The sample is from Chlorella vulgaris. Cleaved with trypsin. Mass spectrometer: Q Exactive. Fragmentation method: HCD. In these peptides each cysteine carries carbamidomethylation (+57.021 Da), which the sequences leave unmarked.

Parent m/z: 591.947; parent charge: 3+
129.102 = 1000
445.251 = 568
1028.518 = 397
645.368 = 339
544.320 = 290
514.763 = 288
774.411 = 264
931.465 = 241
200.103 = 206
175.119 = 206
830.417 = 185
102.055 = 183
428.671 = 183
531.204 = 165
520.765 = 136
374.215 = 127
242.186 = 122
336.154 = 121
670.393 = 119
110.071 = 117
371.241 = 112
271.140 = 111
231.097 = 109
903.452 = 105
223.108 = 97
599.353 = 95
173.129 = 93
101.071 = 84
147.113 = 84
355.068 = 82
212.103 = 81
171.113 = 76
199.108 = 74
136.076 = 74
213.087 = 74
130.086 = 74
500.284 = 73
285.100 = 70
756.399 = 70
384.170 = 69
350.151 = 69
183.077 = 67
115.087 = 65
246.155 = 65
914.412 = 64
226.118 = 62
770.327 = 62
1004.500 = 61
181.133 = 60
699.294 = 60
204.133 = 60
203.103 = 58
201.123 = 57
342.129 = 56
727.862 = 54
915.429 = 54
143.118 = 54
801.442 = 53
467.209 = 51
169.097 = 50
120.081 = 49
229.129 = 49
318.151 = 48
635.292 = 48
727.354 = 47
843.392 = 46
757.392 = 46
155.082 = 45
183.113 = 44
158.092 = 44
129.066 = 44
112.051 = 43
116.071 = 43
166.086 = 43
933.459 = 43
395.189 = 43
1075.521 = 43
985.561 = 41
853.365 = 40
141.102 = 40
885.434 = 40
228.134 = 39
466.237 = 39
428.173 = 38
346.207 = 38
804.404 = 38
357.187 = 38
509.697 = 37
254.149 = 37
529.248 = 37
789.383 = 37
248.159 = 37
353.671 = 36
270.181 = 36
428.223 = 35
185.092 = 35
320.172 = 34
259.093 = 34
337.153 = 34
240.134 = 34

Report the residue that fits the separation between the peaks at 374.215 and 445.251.
Observed difference: 71.036. Matching residue: alanine (A). Residue mass: 71.037.

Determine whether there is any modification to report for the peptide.
Yes. Mods: oxidation on M2 and oxidation on M4.

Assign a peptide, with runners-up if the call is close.
VM[Oxidation]HM[Oxidation]PAATEETVAQAR
Reliability: 98%
Not ruled out: none close

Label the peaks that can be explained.
imm Q: 101.071
imm E: 102.055
imm H: 110.071
y1-NH3: 158.092
y1: 175.119
b2-CH4SO: 183.113
y2-NH3: 229.129
internal-PAA: 240.134
y2: 246.155
internal-AQA: 271.140
b3-CH4SO: 320.172
b6^2: 350.151
y3-NH3: 357.187
y3: 374.215
b3: 384.170
y4-NH3: 428.223
y4: 445.251
b4-CH4SO: 467.209
b4: 531.204
y5: 544.320
b6-CH4SO: 635.292
y6: 645.368
b6: 699.294
y7-H2O: 756.399
b7: 770.327
y7: 774.411
b8-H2O: 853.365
y8-H2O: 885.434
y8: 903.452
y9: 1004.500

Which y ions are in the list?
y1, y2, y3, y4, y5, y6, y7, y8 and y9.